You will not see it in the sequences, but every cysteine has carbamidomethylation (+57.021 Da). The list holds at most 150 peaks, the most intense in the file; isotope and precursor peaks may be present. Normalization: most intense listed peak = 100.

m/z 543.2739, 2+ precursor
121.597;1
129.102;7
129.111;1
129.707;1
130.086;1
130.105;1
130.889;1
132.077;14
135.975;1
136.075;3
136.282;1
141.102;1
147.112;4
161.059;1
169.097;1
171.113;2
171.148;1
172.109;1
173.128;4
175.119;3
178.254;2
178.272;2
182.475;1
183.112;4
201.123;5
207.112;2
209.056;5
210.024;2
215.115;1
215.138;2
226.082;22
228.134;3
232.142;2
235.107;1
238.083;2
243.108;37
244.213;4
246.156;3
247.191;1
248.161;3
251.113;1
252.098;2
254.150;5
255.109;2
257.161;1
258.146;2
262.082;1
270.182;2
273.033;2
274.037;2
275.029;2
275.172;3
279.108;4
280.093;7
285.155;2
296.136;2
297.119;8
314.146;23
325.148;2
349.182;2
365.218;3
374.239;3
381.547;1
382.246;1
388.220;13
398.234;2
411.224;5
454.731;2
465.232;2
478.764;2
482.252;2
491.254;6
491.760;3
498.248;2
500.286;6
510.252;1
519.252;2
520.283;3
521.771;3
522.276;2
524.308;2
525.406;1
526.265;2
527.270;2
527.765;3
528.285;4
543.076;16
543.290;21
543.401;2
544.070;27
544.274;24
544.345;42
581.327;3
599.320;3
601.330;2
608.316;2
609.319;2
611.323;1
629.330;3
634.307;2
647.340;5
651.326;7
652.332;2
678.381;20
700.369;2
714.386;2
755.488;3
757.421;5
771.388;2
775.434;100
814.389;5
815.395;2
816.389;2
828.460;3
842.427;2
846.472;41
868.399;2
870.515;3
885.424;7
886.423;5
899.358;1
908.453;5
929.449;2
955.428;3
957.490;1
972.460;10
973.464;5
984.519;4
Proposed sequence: ISAYMK(carb)SSR - 40%
Observed mass: 1084.533 Da
Labelled peaks: 136.08 [immonium Y], 173.13 [a2], 175.12 [y1], 183.11 [b2-H2O], 201.12 [b2], 254.15 [b3-H2O], 349.18 [y3], 520.28 [y4], 651.33 [y5], 652.33 [y5 M+1], 814.39 [y6], 815.40 [y6 M+1], 868.40 [y7-NH3], 885.42 [y7], 886.42 [y7 M+1], 955.43 [y8-NH3], 972.46 [y8], 973.46 [y8 M+1]

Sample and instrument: The sample derives from Mus musculus. 80S monosomes isolated; proteins extracted in urea buffer, trypsin digested, desalted on tC18 Sep-Pak; nanoLC (Easy-nLC 1200, PepMap C18 trap and 25 cm analytical column) coupled to Orbitrap Fusion Lumos. Experimental condition: material: liver; time: adult; extract: 80S ribosome (monosome) proteins. The protein sample was treated with trypsin for digestion. Acquisition details: instrument Orbitrap Fusion Lumos, fragmentation HCD.